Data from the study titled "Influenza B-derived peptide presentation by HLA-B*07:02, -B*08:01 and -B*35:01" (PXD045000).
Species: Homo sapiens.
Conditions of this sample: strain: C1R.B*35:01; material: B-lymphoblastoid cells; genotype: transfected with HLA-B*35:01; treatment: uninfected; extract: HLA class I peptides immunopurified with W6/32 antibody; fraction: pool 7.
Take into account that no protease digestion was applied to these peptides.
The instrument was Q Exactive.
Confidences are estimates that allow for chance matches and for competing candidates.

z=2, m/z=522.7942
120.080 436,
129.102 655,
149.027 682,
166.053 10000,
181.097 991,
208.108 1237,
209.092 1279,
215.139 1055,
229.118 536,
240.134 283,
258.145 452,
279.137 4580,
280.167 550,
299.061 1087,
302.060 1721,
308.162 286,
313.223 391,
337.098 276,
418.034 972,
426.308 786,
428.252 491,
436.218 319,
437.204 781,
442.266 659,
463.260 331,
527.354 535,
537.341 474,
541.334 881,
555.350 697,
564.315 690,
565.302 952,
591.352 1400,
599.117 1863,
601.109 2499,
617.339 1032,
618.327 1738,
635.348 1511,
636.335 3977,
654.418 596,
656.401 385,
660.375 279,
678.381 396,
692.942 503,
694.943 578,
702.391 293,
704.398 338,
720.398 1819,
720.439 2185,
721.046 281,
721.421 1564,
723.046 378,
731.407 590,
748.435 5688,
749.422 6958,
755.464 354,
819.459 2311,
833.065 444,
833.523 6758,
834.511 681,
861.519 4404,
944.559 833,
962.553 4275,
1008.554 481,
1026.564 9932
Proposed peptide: QPVEKAIIM(+15.99) - 99%
Modified residues: oxidation on M9
Chemical formula: C46H81N11O14S
Calculated mass: 1043.5685 Da
Error: +5.1 ppm
Source protein: Fanconi anemia group I protein (FANCI, Q9NVI1)
Protein positions: 1128-1136
Fragment annotation:
166.053	y1
208.108	b2-H2O
209.092	b2-NH3
215.139	y2-CH4SO
229.118	int. VE
240.134	int. EK-H2O
258.145	int. EK
279.137	y2
308.162	b3-NH3
313.223	int. KAI
426.308	int. KAII
428.252	int. VEKA
436.218	b4-H2O
437.204	b4-NH3
442.266	int. EKAI
463.260	y4
527.354	y5-CH4SO
564.315	b5-H2O
565.302	b5-NH3
591.352	y5
635.348	b6-H2O
636.335	b6-NH3
656.401	y6-CH4SO
702.391	y6-H2O
720.398	y6
748.435	b7-H2O
749.422	b7-NH3
755.464	y7-CH4SO
819.459	y7
861.519	b8-H2O